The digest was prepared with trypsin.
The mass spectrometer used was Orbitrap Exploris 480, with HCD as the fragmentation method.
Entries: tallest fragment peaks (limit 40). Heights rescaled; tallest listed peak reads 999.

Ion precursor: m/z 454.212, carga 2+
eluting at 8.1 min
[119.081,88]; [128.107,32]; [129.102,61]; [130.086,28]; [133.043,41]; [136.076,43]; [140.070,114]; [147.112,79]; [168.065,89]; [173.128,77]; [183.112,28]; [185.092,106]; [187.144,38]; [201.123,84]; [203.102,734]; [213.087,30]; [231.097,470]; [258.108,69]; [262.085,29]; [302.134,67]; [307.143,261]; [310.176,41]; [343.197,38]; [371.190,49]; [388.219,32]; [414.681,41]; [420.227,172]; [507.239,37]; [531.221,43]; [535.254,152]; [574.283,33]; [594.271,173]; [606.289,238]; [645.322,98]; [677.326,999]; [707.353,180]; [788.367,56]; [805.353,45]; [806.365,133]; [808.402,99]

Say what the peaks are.
y1-H2O	129.102
y1-NH3	130.086
immonium C(cam)	133.043
y1	147.112
a2	203.102
b2-H2O	213.087
b2	231.097
AAD internal	258.108
b3	302.134
y2	307.143
AADL internal	371.190
y3	420.227
y4	535.254
y5	606.289
y6	677.326
y7	806.365

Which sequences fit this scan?
#1 TEAADLC(+57.02)K (confidence 99%)

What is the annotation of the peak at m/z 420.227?
For m/z 420.227, the assignment is y3: the last 3 residues (LCK), charge 1+.

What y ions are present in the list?
y1, y2, y3, y4, y5, y6 and y7.

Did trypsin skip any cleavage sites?
Count: 0.